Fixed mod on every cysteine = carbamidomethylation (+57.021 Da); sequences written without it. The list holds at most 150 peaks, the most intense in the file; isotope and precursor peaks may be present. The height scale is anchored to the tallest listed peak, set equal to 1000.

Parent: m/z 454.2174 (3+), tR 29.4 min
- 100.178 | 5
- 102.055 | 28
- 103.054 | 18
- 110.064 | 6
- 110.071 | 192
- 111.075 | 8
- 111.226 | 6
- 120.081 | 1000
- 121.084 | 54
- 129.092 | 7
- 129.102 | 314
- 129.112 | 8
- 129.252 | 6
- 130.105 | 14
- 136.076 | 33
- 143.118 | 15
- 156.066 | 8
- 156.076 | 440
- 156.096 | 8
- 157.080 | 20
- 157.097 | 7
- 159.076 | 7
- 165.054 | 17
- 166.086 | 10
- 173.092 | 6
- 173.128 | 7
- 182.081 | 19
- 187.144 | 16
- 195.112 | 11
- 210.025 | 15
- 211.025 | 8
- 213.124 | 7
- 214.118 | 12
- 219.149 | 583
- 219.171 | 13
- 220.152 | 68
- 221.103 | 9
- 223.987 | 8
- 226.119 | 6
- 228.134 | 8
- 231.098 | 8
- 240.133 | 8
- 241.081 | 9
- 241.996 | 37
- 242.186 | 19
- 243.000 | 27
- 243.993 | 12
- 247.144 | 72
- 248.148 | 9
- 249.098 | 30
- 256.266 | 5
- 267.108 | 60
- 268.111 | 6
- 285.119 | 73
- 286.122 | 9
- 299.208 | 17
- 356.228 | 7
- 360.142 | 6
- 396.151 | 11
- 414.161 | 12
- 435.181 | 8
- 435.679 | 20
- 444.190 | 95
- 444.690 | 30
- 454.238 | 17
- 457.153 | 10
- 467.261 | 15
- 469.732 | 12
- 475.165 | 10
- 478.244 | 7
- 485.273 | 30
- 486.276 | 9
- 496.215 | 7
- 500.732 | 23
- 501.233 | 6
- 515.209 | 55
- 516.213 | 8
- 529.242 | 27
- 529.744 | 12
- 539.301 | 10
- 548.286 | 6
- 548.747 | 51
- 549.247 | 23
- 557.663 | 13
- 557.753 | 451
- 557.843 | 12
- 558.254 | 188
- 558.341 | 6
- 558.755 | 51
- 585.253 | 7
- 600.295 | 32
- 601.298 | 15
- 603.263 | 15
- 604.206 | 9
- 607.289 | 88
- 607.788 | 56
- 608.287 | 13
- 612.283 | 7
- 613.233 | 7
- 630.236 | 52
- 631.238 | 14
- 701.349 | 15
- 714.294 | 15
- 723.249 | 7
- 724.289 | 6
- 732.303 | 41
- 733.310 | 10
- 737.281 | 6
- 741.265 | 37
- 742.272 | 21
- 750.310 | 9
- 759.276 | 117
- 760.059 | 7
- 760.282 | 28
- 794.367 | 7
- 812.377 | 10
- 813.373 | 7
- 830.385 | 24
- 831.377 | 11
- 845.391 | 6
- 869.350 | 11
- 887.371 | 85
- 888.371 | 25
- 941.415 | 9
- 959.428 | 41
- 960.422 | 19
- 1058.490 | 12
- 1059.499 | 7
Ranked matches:
#1 FVGGIKEDTEEH (confidence 0.99)
Modifications: none
Chemical formula: C59H89N15O22
Theoretical neutral mass: 1359.6307 Da
Intensity explained: 83%
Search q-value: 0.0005
Matched peaks: imm(E) = 102.055; imm(H) = 110.071; imm(H)+i = 111.075; imm(F) = 120.081; imm(F)+i = 121.084; int VG-CO = 129.102; int VG-CO+i = 130.105; y1 = 156.076; y1+i = 157.080; int VG = 157.097; int VGG = 214.118; a2 = 219.149; a2+i = 220.152; int GGI = 228.134; int TE = 231.098; int IK = 242.186; b2 = 247.144; b2+i = 248.148; y2-H2O = 267.108; y2-H2O+i = 268.111; y2 = 285.119; y2+i = 286.122; int GIK = 299.208; int GGIK = 356.228; int TEE = 360.142; y3-H2O = 396.151; y3 = 414.161; y7-H2O²⁺ = 435.181; y7-NH3²⁺ = 435.679; y7²⁺ = 444.190; y7²⁺+i = 444.690; int EDTE = 475.165; y8²⁺ = 500.732; y8²⁺+i = 501.233; y4 = 515.209; y4+i = 516.213; y9²⁺ = 529.242; y9²⁺+i = 529.744; y10-H2O²⁺ = 548.747; y10-H2O²⁺+i = 549.247; y10²⁺ = 557.753; y10²⁺+i = 558.254; y10²⁺+2i = 558.755; y11²⁺ = 607.289; y11²⁺+i = 607.788; y11²⁺+2i = 608.287; y5 = 630.236; y5+i = 631.238; y6-H2O = 741.265; y6-H2O+i = 742.272; y6 = 759.276; y6+i = 760.282; y7 = 887.371; y7+i = 888.371

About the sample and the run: The sample material stems from Homo sapiens. The sample: material: prefrontal cortex, sarkosyl-insoluble filament extract; clinical group: FTLD-TDP type C; extract: sarkosyl-insoluble, chymotrypsin digest; fraction: 1. Peptides were produced with chymotrypsin as the protease. Fragmentation: HCD; instrument: Q Exactive Plus.